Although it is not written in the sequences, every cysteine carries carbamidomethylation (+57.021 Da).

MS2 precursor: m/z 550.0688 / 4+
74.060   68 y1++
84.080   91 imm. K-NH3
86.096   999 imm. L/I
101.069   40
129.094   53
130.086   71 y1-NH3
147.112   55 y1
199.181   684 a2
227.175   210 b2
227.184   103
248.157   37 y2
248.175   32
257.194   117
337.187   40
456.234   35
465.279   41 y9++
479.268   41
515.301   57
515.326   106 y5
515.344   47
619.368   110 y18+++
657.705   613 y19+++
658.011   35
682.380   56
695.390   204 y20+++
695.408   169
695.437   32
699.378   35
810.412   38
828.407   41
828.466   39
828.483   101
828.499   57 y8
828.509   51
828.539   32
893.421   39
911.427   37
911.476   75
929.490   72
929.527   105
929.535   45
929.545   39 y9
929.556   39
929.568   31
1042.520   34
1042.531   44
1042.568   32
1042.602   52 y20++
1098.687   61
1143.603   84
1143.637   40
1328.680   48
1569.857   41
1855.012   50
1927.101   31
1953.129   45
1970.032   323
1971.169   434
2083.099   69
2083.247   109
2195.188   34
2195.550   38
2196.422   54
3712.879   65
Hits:
1) LIDGAVRDLTTITGQKPAVTK [probable, 90%]
Formula: C96H169N27O31
Monoisotopic mass: 2196.2478 Da
Error: -0.8 ppm
Explained intensity: 51%
Backbone bonds with an ion: 8 of 20
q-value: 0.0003
Observed mass: 2196.246 Da
Residues whose order the peaks leave open: G4-I12, G14-K16, P17-V19

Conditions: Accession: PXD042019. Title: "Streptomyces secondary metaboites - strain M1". The analysed material came from Streptomyces globisporus. Recorded for this sample: strain: M1 (rhizosphere isolate); material: mycelium (intracellular proteins); time: 3 days; extract: tryptic/Lys-C peptides of TCA-precipitated protein. Enzyme: trypsin. Tandem mass spectra were obtained on TripleTOF 5600.